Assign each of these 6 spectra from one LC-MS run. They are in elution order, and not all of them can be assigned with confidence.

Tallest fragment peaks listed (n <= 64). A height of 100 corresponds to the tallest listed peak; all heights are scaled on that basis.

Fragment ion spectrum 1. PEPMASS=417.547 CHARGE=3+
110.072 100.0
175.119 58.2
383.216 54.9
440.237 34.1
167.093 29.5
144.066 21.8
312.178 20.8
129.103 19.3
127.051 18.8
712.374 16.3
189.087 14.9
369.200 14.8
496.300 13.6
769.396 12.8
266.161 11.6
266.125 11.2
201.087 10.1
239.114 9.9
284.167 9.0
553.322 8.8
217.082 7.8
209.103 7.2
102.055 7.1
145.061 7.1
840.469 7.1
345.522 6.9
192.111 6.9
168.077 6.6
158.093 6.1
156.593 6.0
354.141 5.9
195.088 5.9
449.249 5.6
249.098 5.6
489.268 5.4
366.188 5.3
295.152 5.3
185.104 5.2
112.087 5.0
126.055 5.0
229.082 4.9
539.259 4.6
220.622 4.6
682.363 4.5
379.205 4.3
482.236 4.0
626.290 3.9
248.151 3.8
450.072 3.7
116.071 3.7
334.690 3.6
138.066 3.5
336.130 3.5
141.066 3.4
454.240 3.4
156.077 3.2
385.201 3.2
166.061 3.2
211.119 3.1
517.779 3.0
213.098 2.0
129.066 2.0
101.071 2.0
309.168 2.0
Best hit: DTHKSE[Carbamidomethyl]IAHR
Posterior probability: 65%
Could also be: DTHKSEIAH[Carbamidomethyl]R (confidence 5%)
Positional isomers that this scan does not fully resolve.
Identified fragments (top candidate): 110.072 (immonium H), 112.087 (immonium R-NH3), 156.593 (y2²⁺), 158.093 (y1-NH3), 175.119 (y1), 189.087 (a2), 192.111 (y3²⁺), 209.103 (int AH), 211.119 (int TH-CO), 217.082 (b2), 239.114 (int TH), 266.161 (int HK), 295.152 (y2-NH3), 312.178 (y2), 336.130 (b3-H2O), 345.522 (y8³⁺), 354.141 (b3), 366.188 (y3-NH3), 379.205 (y9³⁺), 383.216 (y3), 385.201 (y6²⁺), 449.249 (y7²⁺), 454.240 (a4), 482.236 (b4), 496.300 (y4), 517.779 (y8²⁺), 539.259 (int HKSE[Carbamidomethyl]), 682.363 (y5), 769.396 (y6)

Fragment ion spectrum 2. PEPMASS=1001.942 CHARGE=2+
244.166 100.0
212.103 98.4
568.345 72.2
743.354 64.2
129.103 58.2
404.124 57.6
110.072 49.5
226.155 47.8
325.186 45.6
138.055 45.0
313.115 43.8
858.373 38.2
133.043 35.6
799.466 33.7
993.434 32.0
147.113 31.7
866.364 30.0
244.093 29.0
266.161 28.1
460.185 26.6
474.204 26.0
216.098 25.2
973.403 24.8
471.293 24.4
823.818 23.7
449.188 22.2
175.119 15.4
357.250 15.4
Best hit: NEC[Carbamidomethyl]FLTHKDDHPNLPK, carrying a calcium ion in place of two protons (+37.947 Da) at an undetermined site
Posterior probability: 90%
Could also be: -
Identified fragments: 110.072 (immonium H), 129.103 (y1-H2O), 133.043 (immonium C(cam)), 147.113 (y1), 212.103 (int PN), 216.098 (a2), 226.155 (y2-H2O), 244.093 (b2), 244.166 (y2), 266.161 (int HK), 325.186 (int PNL), 357.250 (y3), 404.124 (b3), 471.293 (y4), 568.345 (y5), 823.818 (b13²⁺), 858.373 (y7), 973.403 (y8), 993.434 (parent-NH3²⁺)

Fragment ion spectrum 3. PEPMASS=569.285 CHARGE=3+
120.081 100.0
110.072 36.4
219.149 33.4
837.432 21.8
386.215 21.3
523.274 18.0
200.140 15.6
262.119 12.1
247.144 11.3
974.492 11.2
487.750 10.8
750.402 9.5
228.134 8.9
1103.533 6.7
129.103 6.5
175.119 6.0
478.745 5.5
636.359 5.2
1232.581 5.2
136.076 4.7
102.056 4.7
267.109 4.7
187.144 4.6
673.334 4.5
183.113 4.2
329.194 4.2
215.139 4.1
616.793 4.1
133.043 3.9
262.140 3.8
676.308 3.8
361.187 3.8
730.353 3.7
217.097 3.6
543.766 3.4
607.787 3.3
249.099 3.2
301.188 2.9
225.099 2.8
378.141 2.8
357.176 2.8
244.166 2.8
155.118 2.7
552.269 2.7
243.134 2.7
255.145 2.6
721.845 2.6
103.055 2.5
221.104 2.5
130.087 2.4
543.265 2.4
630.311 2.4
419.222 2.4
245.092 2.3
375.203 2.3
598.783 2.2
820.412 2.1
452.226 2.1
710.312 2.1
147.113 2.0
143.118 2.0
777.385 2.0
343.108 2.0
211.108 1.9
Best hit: unidentified

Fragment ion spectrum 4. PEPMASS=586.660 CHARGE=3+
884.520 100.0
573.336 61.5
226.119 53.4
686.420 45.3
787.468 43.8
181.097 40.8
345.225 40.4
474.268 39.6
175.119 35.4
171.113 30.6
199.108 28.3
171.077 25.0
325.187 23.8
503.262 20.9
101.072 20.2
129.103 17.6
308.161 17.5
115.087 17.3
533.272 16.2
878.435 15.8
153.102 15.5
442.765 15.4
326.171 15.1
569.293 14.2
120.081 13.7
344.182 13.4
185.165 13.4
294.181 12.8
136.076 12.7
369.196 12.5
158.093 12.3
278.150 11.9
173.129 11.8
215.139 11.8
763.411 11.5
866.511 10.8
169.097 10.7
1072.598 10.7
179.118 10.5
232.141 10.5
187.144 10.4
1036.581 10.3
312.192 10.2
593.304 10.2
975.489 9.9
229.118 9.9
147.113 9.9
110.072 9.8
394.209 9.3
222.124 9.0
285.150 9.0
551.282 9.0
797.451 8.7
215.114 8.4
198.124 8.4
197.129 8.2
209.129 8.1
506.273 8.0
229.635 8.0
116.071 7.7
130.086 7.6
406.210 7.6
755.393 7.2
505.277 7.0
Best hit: K[Hex]APQVSTPTLVEIGR
Posterior probability: 85%
Could also be: -
Modifications: a hexose on K1 | Elemental formula: C76H132N20O27 | Cleavages seen: 9 of 14 | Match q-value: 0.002
Identified fragments: 101.072 (immonium Q), 158.093 (y1-NH3), 169.097 (int AP), 171.113 (int IG), 175.119 (y1), 181.097 (int TP-H2O), 187.144 (int TL-CO), 197.129 (int TL-H2O), 198.124 (int PQ-CO), 199.108 (int TP), 215.114 (y2-NH3), 215.139 (int TL), 226.119 (int PQ), 229.118 (int VE), 232.141 (y2), 285.150 (b4-H2O²⁺), 294.181 (int PTL-H2O), 312.192 (int PTL), 325.187 (int PQV), 344.182 (b2-H2O), 345.225 (y3), 442.765 (y8²⁺), 474.268 (y4), 569.293 (b4-H2O), 573.336 (y5), 686.420 (y6), 755.393 (b6-H2O), 787.468 (y7), 866.511 (y8-H2O), 884.520 (y8), 1072.598 (y10)

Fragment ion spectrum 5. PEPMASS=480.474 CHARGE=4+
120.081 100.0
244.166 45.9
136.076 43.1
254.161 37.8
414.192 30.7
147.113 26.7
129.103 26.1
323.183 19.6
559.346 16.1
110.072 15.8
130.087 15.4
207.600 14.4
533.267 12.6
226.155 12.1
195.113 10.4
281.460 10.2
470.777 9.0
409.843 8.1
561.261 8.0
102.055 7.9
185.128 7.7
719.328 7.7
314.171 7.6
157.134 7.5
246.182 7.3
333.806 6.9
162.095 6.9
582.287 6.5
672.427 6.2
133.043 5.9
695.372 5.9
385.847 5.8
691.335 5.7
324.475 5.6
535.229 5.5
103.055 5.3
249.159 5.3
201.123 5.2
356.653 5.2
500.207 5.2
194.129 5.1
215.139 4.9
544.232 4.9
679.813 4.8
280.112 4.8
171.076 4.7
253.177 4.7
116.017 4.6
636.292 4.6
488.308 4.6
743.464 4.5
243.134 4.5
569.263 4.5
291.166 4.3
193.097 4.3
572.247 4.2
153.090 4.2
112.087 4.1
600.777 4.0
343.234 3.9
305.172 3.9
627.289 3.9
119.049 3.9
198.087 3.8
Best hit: RPC[Carbamidomethyl]FSALELDEGYVPK, carrying a calcium ion in place of two protons (+37.947 Da) at an undetermined site
Posterior probability: 90%
Could also be: -
Identified fragments: 102.055 (immonium E), 112.087 (immonium R-NH3), 120.081 (immonium F), 129.103 (y1-H2O), 130.087 (y1-NH3), 133.043 (immonium C(cam)), 136.076 (immonium Y), 147.113 (y1), 157.134 (int AL-CO), 185.128 (int AL), 207.600 (b3²⁺), 226.155 (y2-H2O), 244.166 (y2), 254.161 (b2), 343.234 (y3), 414.192 (b3), 500.207 (b8²⁺), 533.267 (a4), 535.229 (y9-H2O²⁺), 544.232 (y9²⁺), 561.261 (b4), 600.777 (y10²⁺), 627.289 (y11-H2O²⁺), 636.292 (y11²⁺), 679.813 (y12²⁺), 691.335 (a6), 719.328 (b6)

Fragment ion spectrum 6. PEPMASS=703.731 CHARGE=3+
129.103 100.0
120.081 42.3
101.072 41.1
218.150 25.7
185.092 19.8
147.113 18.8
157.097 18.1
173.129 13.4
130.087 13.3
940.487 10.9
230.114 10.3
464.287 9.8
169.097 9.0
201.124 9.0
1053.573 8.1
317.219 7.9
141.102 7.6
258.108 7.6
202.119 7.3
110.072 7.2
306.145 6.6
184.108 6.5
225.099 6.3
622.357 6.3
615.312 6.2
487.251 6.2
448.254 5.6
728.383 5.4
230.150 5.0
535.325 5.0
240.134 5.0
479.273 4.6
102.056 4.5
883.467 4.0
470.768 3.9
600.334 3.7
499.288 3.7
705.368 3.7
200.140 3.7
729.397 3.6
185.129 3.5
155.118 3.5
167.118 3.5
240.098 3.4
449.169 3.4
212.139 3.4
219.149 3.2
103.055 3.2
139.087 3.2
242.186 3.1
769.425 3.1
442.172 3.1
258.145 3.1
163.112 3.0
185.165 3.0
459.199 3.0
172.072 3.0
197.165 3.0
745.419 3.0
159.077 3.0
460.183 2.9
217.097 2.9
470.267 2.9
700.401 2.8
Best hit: [Carbamidomethyl]-ATKEQLKTVLGNFSAFVAK
Posterior probability: 75%
Could also be: -
Identified fragments: 101.072 (a1), 102.056 (immonium E), 120.081 (immonium F), 129.103 (y1-H2O), 130.087 (y1-NH3), 147.113 (y1), 159.077 (int SA), 172.072 (int GN), 200.140 (y2-H2O), 201.124 (y2-NH3), 202.119 (a2), 212.139 (int TK-H2O), 218.150 (y2), 230.114 (b2), 230.150 (int TK), 240.098 (int EQ-H2O), 240.134 (int KE-H2O), 242.186 (int LK), 258.108 (int EQ), 258.145 (int KE), 306.145 (int FSA), 317.219 (y3), 464.287 (y4), 470.267 (b8-H2O²⁺), 479.273 (b8²⁺), 487.251 (b4), 499.288 (int KEQL), 535.325 (y5), 615.312 (b5), 622.357 (y6), 769.425 (y7), 883.467 (y8), 940.487 (y9), 1053.573 (y10)

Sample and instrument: Species of origin: Equus caballus. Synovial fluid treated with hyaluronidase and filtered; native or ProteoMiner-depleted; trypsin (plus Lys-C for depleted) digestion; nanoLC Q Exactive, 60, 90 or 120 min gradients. Conditions of this sample: material: synovial fluid; extract: native (no depletion). Protease for the digest: trypsin. Measured on Q Exactive.